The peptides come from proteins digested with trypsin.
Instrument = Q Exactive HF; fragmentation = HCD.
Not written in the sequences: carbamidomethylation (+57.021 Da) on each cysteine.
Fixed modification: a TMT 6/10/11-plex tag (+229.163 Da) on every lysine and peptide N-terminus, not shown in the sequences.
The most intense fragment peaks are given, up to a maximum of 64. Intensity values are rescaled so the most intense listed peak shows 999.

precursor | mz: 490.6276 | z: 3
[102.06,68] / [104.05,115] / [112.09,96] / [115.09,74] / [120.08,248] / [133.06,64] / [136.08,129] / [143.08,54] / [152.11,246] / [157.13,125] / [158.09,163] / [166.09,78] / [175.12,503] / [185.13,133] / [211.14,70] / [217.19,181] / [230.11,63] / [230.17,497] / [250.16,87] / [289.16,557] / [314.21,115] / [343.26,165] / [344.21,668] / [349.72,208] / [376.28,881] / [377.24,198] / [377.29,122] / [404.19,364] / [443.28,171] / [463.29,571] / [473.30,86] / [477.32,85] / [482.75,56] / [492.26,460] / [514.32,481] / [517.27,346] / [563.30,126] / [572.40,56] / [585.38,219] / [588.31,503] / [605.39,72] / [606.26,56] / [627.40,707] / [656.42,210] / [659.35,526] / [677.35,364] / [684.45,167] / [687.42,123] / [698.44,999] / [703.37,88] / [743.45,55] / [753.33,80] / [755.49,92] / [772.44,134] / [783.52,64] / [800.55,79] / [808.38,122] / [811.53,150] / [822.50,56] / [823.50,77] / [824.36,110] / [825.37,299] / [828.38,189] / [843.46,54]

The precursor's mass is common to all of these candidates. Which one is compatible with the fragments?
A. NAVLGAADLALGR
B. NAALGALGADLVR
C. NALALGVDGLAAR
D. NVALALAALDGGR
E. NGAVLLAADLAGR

Option D, NVALALAALDGGR. Tally of matched b and y ions: 5 for A, 3 for B, 2 for C, 14 for D and 2 for E.

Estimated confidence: very high, 99%
Ions assigned: imm. R-17 112.09 | internal AA-28 115.09 | internal AA 143.08 | internal AL-28 157.13 | y1-17 158.09 | y1 175.12 | internal AL 185.13 | cleaved tag 230.17 | y3 289.16 | b1 344.21 | y4 404.19 | b2 443.28 | b3 514.32 | y5 517.27 | y6 588.31 | b4 627.40 | y7 659.35 | b5 698.44 | y8 772.44 | b6 811.53 | y9 843.46